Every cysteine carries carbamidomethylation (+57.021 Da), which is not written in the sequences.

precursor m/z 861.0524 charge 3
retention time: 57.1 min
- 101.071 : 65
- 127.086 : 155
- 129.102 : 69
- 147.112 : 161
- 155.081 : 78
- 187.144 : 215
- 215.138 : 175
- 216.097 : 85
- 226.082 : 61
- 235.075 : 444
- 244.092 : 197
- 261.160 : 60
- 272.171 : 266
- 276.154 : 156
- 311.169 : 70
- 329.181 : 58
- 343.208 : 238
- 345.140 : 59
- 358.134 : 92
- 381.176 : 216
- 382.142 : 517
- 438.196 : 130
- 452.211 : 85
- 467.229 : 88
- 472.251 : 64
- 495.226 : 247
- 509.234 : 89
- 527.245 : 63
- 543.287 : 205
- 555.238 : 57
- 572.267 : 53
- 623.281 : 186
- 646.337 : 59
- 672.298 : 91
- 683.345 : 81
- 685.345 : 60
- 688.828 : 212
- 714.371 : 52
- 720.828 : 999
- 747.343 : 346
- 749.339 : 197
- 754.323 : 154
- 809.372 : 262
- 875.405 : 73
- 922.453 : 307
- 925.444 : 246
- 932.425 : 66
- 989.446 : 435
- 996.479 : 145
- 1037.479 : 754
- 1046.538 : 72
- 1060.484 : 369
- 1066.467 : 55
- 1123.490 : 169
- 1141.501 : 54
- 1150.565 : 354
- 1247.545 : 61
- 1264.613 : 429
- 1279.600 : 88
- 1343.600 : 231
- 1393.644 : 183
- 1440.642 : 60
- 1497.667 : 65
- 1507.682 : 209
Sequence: SM[Oxidation]FLQMGTTAGPPGEAGGGAGM[Oxidation]AEAPR (firm)
Mods: oxidation on M2 and oxidation on M22
Matched intensity: 62%
Cleavages seen: 18 of 26
Taxon: Mus musculus
Measured neutral mass: 2580.135 Da
Order taken from the database: G7-A10, P13-E15, G19-A20, G21-M22, P26-R27
Fragment matches: 720.828 (y16 2+), 382.142 (b3), 235.075 (b2), 989.446 (y11), 1060.484 (y12), 747.343 (y7), 272.171 (y2), 495.226 (b4), 925.444 (y11-CH4SO), 343.208 (y3), 1343.600 (y15), 381.176 (internal-PPGE), 688.828 (y16-CH4SO 2+), 543.287 (y5), 749.339 (y17 2+), 623.281 (b5), 1123.490 (b11-H2O), 127.086 (internal-GP-CO), 754.323 (b6), 996.479 (y12-CH4SO), 672.298 (y15 2+), 509.234 (internal-PPGEAG), 1279.600 (y15-CH4SO), 467.229 (a4), 452.211 (internal-PPGEA), 683.345 (y7-CH4SO), 155.081 (internal-GP), 875.405 (y9), 932.425 (y10), 1497.667 (y17), 101.071 (immonium Q), 472.251 (y4), 1247.545 (y26 2+), 1440.642 (y16), 261.160 (internal-FL), 1066.467 (b10-H2O), 1141.501 (b11)

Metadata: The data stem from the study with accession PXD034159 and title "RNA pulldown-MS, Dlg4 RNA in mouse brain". The sample material stems from Mus musculus. Recorded for this sample: material: brain lysate; extract: RNA pulldown eluate (biotin elution). Protease for the digest: trypsin. MS/MS acquired on Q Exactive HF.